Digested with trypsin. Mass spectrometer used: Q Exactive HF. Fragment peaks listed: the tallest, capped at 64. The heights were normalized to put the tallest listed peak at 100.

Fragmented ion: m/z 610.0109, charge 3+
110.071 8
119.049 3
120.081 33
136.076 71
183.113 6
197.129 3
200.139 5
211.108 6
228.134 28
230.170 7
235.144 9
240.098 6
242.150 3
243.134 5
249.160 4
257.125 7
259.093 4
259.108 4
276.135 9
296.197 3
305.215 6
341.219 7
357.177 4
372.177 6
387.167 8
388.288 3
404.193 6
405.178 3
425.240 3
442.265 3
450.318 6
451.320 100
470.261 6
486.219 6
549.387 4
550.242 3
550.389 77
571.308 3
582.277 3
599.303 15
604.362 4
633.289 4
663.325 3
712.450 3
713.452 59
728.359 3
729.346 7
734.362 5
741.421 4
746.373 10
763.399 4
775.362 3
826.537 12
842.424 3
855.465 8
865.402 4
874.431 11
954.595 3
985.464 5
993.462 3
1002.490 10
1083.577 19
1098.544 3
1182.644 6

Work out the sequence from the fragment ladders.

Precursor at m/z 610.0109 and 3+, hence neutral mass 1827.011 Da.

y ladder as read from the C-terminus, with water plus a proton (19.018) as the base:
y1 451.320: +432.302 = K(+304.21)
y2 550.389: +99.069 = V
y3 713.452: +163.063 = Y
y4 826.537: +113.085 = L/I
y5 954.595: +128.058 = Q
Last y ion to MH+: 873.42 = a stretch of undetermined residues

b ions read from the N-terminal end; the starting point is a proton (1.007):
b2 228.134: +227.127 = a gap that may be A + R, or L/I + N, or Q + V (this step gives no order)
b3 341.219: +113.085 = L/I
b4 470.261: +129.042 = E
b5 599.303: +129.042 = E
b6 746.373: +147.070 = F
b7 874.431: +128.058 = Q
b8 1002.490: +128.059 = Q

Putting the steps together: [227.127 Da]LEEFQQLYVK(+304.21). This is not a full sequence. Leu and Ile weigh the same, so both are written L.

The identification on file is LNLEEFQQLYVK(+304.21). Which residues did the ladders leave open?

Gap 227.127 -> LN (227.127)
Whole peptide: calculated 1827.010 Da, measured 1827.011.

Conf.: 0.99
Ion assignments:
y1 451.32
y2 550.39
imm Y 136.08
y3 713.45
imm F 120.08
b2 228.13
b5 599.30
y4 826.54
b7 874.43
b6 746.37
b8 1002.49
int(FQ) 276.14
int(EFQ-H2O) 387.17
int(QQ) 257.13
b6-NH3 729.35
b3 341.22
b2-NH3 211.11
int(LEE) 372.18
b4 470.26
int(NLEE) 486.22
int(FQQ) 404.19
cleaved tag 305.22
int(LE) 243.13
a2 200.14
b8-NH3 985.46
int(EE) 259.09
int(NLE) 357.18
b5-NH3 582.28
a4 442.27
int(EFQ) 405.18
int(QL) 242.15
b6-H2O 728.36
a5 571.31
b9-NH3 1098.54
y5 954.60